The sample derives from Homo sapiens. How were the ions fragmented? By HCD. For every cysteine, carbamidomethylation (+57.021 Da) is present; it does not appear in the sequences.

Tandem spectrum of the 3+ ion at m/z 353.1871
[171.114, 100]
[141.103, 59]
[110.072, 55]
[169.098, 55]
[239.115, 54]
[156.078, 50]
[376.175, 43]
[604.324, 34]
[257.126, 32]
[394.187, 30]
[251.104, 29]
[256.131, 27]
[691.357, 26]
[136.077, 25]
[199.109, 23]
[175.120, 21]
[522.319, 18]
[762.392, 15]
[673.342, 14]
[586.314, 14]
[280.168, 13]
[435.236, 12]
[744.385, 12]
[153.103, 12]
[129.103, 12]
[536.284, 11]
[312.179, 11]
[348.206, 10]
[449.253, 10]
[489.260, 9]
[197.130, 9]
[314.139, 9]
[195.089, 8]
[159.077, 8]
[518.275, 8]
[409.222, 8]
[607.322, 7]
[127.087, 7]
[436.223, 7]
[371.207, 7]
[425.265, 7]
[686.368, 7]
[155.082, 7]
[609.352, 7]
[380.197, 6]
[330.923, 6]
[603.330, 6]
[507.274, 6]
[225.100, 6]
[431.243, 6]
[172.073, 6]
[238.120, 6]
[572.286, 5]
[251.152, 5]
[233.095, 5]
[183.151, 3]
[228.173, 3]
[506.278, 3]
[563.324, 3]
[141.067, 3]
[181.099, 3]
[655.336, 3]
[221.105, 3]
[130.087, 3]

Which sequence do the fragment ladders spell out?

Converting the precursor at m/z 353.1871 (3+) to neutral mass gives 1056.539 Da.

y ions in order from the C-terminus, measured from water plus a proton (19.018):
y1 156.078: +137.060 = H
y2 257.126: +101.048 = T
y3 394.187: +137.061 = H
y4 507.274: +113.087 = L/I
y5 604.324: +97.050 = P
y6 691.357: +87.033 = S
y7 762.392: +71.035 = A
From the last y ion up to MH+: 295.15 = a stretch that the mass alone does not identify

That gives <gap 295.15>ASPLHTH; these steps do not settle the rest. Leu and Ile weigh the same, so both are written L.

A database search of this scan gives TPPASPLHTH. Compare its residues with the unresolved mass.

TPP weighs 295.153, for the gap of 295.15.
Whole peptide: calculated 1056.535 Da, measured 1056.539.

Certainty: 99%
What each peak is: y1 (156.078) | y2 (257.126) | y3 (394.187) | y4 (507.274) | y5 (604.324) | y6 (691.357) | y7 (762.392) | b2 (199.109) | y2-H2O (239.115) | y3-H2O (376.175) | y4-H2O (489.260) | y5-H2O (586.314) | y6-H2O (673.342) | y7-H2O (744.385) | b2-H2O (181.099) | b5-H2O (436.223) | a2 (171.114) | AS-H2O internal (141.067) | PA-CO internal (141.103) | AS internal (159.077) | PA internal (169.098) | PAS-H2O internal (238.120) | LH internal (251.152) | PAS internal (256.131) | PLH internal (348.206) | SPLH internal (435.236) | PLHT internal (449.253) | PPASPL internal (563.324) | PASPLH internal (603.330) | imm. H (110.072)